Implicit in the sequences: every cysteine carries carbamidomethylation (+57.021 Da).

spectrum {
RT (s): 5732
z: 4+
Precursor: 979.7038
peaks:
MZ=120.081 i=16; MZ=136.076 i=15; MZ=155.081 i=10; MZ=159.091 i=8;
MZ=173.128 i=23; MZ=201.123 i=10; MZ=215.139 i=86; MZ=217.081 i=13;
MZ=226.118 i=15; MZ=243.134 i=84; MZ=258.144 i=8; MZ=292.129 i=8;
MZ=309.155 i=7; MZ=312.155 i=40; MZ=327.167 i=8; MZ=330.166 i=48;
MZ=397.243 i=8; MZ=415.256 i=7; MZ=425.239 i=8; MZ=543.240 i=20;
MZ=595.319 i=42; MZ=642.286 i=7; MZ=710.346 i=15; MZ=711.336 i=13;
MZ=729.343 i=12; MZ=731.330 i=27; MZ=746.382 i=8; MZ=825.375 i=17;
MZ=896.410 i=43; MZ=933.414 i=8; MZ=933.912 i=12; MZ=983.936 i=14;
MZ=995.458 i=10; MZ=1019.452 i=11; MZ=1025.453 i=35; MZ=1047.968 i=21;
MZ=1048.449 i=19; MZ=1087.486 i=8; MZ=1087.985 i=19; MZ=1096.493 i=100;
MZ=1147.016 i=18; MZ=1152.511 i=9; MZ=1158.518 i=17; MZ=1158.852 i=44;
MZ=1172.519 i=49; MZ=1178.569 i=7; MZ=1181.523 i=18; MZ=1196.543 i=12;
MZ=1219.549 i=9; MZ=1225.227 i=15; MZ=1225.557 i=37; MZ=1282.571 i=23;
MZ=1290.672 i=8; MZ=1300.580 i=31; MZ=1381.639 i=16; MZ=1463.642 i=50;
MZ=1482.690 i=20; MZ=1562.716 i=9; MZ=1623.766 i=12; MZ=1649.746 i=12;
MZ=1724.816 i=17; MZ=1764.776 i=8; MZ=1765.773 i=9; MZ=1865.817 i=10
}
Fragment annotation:
mz,ion
1096.49,y19^2
215.14,a2
243.13,b2
1463.64,y11
1172.52,y9
330.17,b3
1158.85,y31^3 isotope
896.41,y7
595.32,y4
312.16,b3-18
1225.56,y33^3 isotope
1025.45,y8
1300.58,y10
731.33,y19^3
173.13,internal-SL-28
1282.57,y10-18
1047.97,y18^2
543.24,internal-PGATTD
1087.99,y19-17^2
1147.02,y20^2
825.38,y13^2
1158.52,y31^3
1724.82,b16
120.08,imm F
226.12,internal-PGA
136.08,imm Y
710.35,y5
1225.23,y33^3
983.94,y16^2
217.08,internal-ES
1623.77,b15
1649.75,y13
933.91,y15^2 isotope
1019.45,y17^2
155.08,internal-PG
201.12,internal-SL
1865.82,y15
1765.77,y14 isotope
1562.72,y12
292.13,internal-YQ
933.41,y15^2
1290.67,b12
1087.49,y19-18^2
327.17,internal-TPGA
425.24,b4-18
258.14,y2-18
1764.78,y14
642.29,y10-17^2
Sequences that fit:
1. LESLGESSLRAFSMDTPGATTDSVYQFEGEDYREK 99%
Modifications: none | Error: +1.7 ppm | Share of listed intensity explained: 87% | Bond coverage: 20 of 34 | Species: Trichoplusia ni | Precursor neutral mass: 3914.786 Da

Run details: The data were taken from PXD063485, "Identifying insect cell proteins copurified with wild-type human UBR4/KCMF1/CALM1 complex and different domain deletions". Species sampled: Trichoplusia ni. The sample: strain: High Five cells; material: purified recombinant human UBR4/KCMF1/CALM1 complex with copurified insect proteins; extract: HisTrap affinity and size-exclusion purification. The proteins underwent trypsin digestion. The spectra come from Orbitrap Exploris 480, and fragmentation was by HCD.